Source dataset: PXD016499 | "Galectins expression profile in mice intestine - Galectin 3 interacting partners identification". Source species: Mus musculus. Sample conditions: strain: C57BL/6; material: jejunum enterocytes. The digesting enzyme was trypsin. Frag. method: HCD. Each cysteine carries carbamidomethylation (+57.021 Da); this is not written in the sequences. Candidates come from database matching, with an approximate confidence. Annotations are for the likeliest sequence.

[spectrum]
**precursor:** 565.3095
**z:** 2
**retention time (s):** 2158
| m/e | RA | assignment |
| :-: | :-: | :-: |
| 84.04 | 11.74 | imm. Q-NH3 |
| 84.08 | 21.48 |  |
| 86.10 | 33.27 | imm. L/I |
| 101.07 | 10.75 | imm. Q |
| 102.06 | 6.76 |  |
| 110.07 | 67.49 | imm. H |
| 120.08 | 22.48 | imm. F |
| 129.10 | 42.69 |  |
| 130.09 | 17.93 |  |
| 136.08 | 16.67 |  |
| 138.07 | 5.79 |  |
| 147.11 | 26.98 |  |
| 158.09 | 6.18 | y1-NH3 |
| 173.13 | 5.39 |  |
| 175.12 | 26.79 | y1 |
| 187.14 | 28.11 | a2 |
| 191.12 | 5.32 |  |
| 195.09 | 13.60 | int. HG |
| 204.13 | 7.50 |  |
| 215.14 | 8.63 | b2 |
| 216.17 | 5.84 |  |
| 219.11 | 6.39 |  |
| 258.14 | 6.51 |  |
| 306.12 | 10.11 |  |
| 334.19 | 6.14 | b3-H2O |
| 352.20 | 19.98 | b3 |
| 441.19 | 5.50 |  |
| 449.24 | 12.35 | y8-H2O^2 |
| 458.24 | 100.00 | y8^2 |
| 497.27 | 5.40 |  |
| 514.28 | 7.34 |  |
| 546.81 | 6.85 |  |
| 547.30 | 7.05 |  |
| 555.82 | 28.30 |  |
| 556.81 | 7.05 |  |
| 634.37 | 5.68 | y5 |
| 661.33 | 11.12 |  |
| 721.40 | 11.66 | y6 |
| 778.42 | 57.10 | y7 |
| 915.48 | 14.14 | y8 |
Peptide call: TLHGSALFQR - very high
Modifications: none
Calculated mass: 1128.6040 Da
Precursor mass error: +0.4 ppm
Intensity explained: 63%
Bonds covered: 5 of 9
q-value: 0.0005
Taxon: Mus musculus
Observed mass: 1128.604 Da
Residues whose order the peaks leave open: T1-L2, A6-Q9